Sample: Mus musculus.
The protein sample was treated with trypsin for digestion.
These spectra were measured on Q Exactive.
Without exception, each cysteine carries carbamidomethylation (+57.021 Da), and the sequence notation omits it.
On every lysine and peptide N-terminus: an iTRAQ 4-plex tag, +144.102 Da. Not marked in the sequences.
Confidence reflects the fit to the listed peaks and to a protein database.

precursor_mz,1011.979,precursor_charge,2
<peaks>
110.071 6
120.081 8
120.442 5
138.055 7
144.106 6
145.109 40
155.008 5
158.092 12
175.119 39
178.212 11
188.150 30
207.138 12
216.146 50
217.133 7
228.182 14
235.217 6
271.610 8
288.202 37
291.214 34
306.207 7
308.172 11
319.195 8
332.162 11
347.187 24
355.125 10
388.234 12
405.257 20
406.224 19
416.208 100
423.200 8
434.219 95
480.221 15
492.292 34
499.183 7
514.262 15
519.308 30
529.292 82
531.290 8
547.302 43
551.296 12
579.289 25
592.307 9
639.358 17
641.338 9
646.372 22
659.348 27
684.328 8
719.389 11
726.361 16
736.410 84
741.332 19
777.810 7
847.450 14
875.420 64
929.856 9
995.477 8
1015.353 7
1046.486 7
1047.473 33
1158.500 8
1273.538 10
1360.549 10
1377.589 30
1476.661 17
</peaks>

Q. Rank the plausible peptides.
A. AMSLVSNEGDSEQNEIR (prob. 99%)

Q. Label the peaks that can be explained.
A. 175.119 is y1, 288.202 is y2, 531.290 is y4, 659.348 is y5, 875.420 is y7, 1047.473 is y9, 1377.589 is y12, 1476.661 is y13, 216.146 is b1, 347.187 is b2, 434.219 is b3, 547.302 is b4, 646.372 is b5, 847.450 is b7, 158.092 is y1-NH3, 514.262 is y4-NH3, 641.338 is y5-H2O, 1158.500 is y10-H2O, 1273.538 is y11-NH3, 1360.549 is y12-NH3, 416.208 is b3-H2O, 529.292 is b4-H2O, 188.150 is a1, 319.195 is a2, 406.224 is a3, 519.308 is a4, 332.162 is internal MSL, 145.109 is intact tag

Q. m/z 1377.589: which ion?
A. m/z 1377.589 represents y12, namely the last 12 residues (SNEGDSEQNEIR), charge 1+.